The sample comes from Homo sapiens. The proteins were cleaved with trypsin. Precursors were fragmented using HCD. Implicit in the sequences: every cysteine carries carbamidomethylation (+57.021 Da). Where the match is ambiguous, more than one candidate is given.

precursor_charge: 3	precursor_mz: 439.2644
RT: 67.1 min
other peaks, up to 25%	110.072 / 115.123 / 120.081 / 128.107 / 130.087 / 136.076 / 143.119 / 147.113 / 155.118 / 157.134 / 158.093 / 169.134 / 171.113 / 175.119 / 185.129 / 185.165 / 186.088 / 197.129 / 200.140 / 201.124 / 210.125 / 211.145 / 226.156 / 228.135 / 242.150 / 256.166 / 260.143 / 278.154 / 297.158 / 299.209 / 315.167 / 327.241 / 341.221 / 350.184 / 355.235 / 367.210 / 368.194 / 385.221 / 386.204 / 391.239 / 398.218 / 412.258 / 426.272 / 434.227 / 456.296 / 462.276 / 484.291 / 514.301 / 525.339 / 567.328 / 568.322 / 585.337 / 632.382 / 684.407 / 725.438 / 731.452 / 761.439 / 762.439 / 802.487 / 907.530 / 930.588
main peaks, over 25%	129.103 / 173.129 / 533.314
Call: SLNAKAVVAALMK, 99%
PTMs: none; Molecular formula: C58H106N16O16S; Calculated mass: 1314.7693 Da; Error: +1.5 ppm; Explained intensity: 77%; Source protein: Signal recognition particle receptor subunit alpha (SRPRA, P08240); Position in protein: 625-637; Precursor neutral mass: 1314.771 Da
Labelled peaks: 129.103 is y1-H2O | 130.087 is y1-NH3 | 143.119 is AV-CO internal | 147.113 is y1 | 157.134 is AL-CO internal | 158.093 is NA-CO internal | 171.113 is AV internal | 173.129 is a2 | 185.129 is AL internal | 186.088 is NA internal | 200.140 is AK internal | 201.124 is b2 | 228.135 is LN internal | 242.150 is VAA internal | 256.166 is AAL internal | 260.143 is y2-H2O | 278.154 is y2 | 297.158 is b3-H2O | 299.209 is KAV internal | 315.167 is b3 | 341.221 is AVVA internal | 355.235 is VAAL internal | 368.194 is b4-H2O | 385.221 is NAKA internal | 386.204 is b4 | 391.239 is y3 | 462.276 is y4 | 514.301 is b5 | 533.314 is y5 | 567.328 is b6-H2O | 585.337 is b6 | 632.382 is y6 | 684.407 is b7 | 731.452 is y7 | 802.487 is y8 | 930.588 is y9